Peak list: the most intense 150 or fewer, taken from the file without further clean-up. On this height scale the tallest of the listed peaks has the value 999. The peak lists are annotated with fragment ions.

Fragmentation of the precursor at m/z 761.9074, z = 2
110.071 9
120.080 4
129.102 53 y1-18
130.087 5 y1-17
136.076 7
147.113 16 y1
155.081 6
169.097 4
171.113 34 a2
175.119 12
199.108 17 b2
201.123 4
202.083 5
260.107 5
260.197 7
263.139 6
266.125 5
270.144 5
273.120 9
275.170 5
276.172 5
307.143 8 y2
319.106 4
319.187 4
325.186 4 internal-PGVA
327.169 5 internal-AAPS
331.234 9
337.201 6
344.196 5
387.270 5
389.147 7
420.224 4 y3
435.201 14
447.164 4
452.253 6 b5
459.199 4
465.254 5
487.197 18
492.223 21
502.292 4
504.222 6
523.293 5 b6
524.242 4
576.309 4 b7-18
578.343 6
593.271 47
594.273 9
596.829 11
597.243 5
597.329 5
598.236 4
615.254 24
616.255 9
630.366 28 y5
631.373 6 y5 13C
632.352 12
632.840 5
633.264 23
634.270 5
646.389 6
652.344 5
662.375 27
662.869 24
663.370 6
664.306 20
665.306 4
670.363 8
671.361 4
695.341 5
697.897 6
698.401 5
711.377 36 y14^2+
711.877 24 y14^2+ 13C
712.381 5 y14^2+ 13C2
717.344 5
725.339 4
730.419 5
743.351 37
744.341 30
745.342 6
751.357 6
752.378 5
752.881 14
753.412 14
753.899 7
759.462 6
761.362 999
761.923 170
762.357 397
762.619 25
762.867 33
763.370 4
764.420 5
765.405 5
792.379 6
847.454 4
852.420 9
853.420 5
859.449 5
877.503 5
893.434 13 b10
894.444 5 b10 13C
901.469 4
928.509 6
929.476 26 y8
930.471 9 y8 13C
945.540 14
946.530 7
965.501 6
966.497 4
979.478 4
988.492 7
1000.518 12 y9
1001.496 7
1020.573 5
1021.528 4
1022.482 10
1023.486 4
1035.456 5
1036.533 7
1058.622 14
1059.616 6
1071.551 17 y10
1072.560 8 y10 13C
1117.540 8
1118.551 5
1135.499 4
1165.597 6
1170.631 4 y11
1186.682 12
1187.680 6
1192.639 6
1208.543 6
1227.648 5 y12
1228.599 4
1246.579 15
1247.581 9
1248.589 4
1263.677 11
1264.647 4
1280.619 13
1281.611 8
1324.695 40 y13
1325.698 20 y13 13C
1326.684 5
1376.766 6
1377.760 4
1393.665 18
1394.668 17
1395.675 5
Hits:
  TPPGVAAPSDPLLC[Carbamidomethyl]K (90%)
Mods: carbamidomethylation on C14; Formula: C67H111N17O21S; Monoisotopic mass: 1521.7861 Da; Intensity explained: 14%; Bonds covered: 11 of 14; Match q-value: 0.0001; Organism: Mus musculus; Observed mass: 1521.800 Da

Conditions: Taxonomy: Mus musculus. Sample details: material: primary myoblasts; genotype: floxed control (Tnf flox); time: 2 days differentiation; extract: nuclear protein fraction. Proteins were digested with trypsin. How were the spectra acquired? On Orbitrap Exploris 480, using HCD.